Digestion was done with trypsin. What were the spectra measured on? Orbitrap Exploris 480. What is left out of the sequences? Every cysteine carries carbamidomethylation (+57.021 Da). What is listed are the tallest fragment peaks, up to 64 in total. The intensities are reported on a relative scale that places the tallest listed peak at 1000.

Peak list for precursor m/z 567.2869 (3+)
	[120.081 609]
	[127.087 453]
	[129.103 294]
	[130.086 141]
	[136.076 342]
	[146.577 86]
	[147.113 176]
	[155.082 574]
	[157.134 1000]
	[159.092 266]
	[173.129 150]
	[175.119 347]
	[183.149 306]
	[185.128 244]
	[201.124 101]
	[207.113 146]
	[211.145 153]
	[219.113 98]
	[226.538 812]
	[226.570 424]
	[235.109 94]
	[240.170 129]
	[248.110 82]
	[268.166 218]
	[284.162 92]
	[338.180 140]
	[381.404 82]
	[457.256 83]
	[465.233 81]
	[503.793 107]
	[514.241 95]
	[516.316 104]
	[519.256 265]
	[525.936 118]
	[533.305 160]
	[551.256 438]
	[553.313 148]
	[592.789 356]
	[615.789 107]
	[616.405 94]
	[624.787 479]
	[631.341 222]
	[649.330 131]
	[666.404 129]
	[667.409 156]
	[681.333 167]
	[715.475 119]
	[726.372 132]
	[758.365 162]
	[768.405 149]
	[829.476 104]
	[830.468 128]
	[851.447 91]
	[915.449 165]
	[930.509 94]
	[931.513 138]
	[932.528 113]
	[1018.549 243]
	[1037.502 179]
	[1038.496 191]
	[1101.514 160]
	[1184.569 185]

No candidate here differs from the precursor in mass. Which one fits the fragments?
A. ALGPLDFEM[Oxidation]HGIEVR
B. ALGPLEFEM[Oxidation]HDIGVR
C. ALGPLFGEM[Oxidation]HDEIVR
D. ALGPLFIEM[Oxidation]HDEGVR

Which one? C, ALGPLFGEM[Oxidation]HDEIVR.

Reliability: 99%
Marked peaks:
  175.119 y1 +R
  516.316 y4 +EIV
  631.341 y5 +D
  768.405 y6 +H
  915.449 y7 +M[Oxidation]
  1101.514 y9 +GE
  551.256 y9++
  624.787 y10++ +F
  681.333 y11++ +L
  758.365 y13++ +GP
  185.128 b2 +AL
  1037.502 y9-CH4SO
  519.256 y9-CH4SO++
  1184.569 y10-CH4SO
  592.789 y10-CH4SO++
  615.789 y10-H2O++
  649.330 y11-CH4SO++
  726.372 y13-CH4SO++
  157.134 a2
  268.166 internal LGP
  120.081 imm. F